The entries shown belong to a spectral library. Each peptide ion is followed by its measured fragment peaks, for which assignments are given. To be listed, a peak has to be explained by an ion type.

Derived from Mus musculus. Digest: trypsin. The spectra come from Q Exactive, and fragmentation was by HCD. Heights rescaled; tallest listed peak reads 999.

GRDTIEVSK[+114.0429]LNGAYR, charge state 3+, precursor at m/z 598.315
> 136.076   366 (imm(Y))
> 175.119   163 (y(1))
> 243.107   101 (internal NGA)
> 466.240   368 (y(4))
> 580.284   999 (y(5))
> 672.332   927 (b(6))
> 693.370   773 (y(6))
> 743.408   145 (a(7))
> 771.397   400 (b(7))
> 858.432   135 (b(8))
> 1022.537   118 (y(8))
Posterior probability: 0.99

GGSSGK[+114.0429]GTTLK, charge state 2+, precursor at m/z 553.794
> 84.081   712 (imm(K-NH3))
> 86.097   318 (imm(L/I))
> 87.056   85 (a(2))
> 115.050   415 (b(2))
> 129.102   338 (y(1)-H2O)
> 130.086   259 (y(1)-NH3)
> 147.113   927 (y(1))
> 174.087   240 (a(3))
> 184.071   138 (b(3)-H2O)
> 202.082   241 (b(3))
> 260.197   267 (y(2))
> 271.104   293 (b(4)-H2O)
> 361.244   300 (y(3))
> 381.226   104 (y(6)++)
> 409.742   81 (y(7)++)
> 444.251   90 (y(8)-H2O++)
> 453.254   457 (y(8)++)
> 487.765   374 (y(9)-H2O++)
> 496.772   999 (y(9)++)
> 516.278   113 (y(10)-H2O++)
> 519.313   808 (y(5))
> 525.281   373 (y(10)++)
> 544.787   139 (precursor-H2O++)
> 588.274   128 (b(6))
> 761.449   360 (y(6))
> 818.473   828 (y(7))
> 905.508   486 (y(8))
Posterior probability: 0.99